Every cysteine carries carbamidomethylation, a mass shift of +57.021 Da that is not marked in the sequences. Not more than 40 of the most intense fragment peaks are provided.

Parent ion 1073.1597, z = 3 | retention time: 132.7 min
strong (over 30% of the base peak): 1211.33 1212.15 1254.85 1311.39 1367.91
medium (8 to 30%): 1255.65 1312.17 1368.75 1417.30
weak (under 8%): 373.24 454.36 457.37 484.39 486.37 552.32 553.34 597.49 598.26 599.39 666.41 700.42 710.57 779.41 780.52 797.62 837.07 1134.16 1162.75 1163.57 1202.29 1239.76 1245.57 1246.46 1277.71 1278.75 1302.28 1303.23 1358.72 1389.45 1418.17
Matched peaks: 457.37 (y3 +YFK), 1277.71 (y10), 1134.16 (y18++), 1162.75 (y19++ +G), 1211.33 (y20++ +P), 1254.85 (y21++ +S), 837.07 (y21+++), 1311.39 (y22++ +L), 1367.91 (y23++ +L), 1417.30 (y24++ +V), 484.39 (b5), 597.49 (b6 +L), 710.57 (b7 +L), 797.62 (b8 +S), 1202.29 (y20-H2O++), 1302.28 (y22-H2O++), 1358.72 (y23-H2O++), 1278.75 (y10 13C)
Ranking:
#1 IGDVVLLSPGCSSFDMFDSFEERGDYFK | strong, 90%
Modifications: only the fixed ones | Mass error: +4.7 ppm | Explained intensity: 70% | Bonds covered: 9 of 27 | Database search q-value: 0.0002 | Protein: UDP-N-acetylmuramoylalanine--D-glutamate ligase (murD, Q6MIF8) | Location: 428-455 | Protein's organism: Bdellovibrio bacteriovorus | Precursor neutral mass: 3216.457 Da | Order not shown by the fragments: I1-V4, C11-D18, S19-D25, Y26-K28

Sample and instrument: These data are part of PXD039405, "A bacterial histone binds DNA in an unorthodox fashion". The digest was prepared with trypsin. Frag. method: CID. Expect fragment mass errors of up to 0.5 m/z.